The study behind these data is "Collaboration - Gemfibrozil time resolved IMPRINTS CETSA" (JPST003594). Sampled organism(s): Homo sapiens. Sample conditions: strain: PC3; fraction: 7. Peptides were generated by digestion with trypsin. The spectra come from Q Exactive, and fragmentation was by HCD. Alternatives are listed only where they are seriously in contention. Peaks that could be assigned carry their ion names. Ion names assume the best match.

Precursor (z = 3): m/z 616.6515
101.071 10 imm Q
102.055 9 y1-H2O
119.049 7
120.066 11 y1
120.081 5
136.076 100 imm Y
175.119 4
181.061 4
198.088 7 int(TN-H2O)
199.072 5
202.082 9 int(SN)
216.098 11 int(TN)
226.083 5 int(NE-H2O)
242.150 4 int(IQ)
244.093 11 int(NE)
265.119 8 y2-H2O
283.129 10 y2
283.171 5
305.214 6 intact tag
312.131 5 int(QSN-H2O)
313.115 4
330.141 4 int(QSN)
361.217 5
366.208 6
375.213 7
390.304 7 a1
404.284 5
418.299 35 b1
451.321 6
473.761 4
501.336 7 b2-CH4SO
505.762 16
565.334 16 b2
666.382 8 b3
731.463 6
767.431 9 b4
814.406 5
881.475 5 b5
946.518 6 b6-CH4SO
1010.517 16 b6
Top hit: (+304.21)-LM(+15.99)TTNEIQSNIYT
Confidence: high, 99%
Molecular formula: C73[13C]7H131N17[15N]2O28S; Calculated mass: 1846.9307 Da; Precursor mass error: +1.1 ppm; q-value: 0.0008; Source protein: Proteasome assembly chaperone 1 (PSMG1, O95456); Protein positions: 276-288; Taxon: Homo sapiens; Observed mass: 1846.933 Da